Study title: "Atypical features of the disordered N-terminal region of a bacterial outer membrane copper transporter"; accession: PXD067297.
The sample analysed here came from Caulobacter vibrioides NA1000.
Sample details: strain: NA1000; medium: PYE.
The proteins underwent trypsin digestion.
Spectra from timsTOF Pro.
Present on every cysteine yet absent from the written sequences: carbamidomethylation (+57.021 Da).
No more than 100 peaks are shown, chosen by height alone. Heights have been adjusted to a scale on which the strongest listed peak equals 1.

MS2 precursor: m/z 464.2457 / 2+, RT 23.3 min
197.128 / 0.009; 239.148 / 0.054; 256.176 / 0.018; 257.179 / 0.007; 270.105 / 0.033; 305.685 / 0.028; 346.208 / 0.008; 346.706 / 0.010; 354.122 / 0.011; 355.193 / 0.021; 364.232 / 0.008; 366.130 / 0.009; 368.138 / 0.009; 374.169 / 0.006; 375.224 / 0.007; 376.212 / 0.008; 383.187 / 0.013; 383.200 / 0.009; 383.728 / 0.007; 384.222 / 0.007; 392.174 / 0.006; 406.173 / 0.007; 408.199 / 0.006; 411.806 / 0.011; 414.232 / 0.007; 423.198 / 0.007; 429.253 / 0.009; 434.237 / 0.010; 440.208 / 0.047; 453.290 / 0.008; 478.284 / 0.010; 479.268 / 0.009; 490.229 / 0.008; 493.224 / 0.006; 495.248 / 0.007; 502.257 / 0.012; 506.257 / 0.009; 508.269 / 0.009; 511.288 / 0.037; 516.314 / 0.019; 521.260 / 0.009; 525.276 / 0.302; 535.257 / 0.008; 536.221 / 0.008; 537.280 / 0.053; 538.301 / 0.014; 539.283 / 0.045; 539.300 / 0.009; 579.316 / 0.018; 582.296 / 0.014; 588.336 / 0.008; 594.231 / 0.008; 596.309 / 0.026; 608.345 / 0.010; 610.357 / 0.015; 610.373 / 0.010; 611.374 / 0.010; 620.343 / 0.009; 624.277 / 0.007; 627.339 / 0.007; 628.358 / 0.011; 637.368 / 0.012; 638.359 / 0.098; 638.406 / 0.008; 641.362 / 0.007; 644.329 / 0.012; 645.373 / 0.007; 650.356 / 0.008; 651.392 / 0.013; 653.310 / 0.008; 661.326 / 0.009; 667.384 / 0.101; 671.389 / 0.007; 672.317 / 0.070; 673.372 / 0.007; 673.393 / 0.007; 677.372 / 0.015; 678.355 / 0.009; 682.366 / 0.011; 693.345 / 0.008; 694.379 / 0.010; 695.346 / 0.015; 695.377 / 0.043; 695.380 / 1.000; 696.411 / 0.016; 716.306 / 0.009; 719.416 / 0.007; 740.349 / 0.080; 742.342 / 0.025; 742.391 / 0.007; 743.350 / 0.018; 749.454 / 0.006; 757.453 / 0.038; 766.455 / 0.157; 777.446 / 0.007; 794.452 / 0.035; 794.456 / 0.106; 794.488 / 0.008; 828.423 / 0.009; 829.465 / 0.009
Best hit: VRPGDLGVD (0.99)
Mods: none
Error: -5.7 ppm
Bond coverage: 6 of 8
Protein match: Probable glycine dehydrogenase (decarboxylating) subunit 2 (gcvPB, Q9A354)
Location: 280-288
Protein's organism: Caulobacter vibrioides
Cleavage: one end was not made by the enzyme
Order not shown by the fragments: P3-D5
Labelled peaks: 239.15 -> b2-NH3, 256.18 -> b2, 257.18 -> b2 M+1, 270.11 -> int(PGD), 525.28 -> b5, 539.28 -> int(PGDLGV), 620.34 -> b6-H2O, 638.36 -> b6, 667.38 -> a7, 672.32 -> y7, 677.37 -> b7-H2O, 678.36 -> b7-NH3, 695.38 -> b7, 766.46 -> a8, 794.45 -> b8, 828.42 -> y8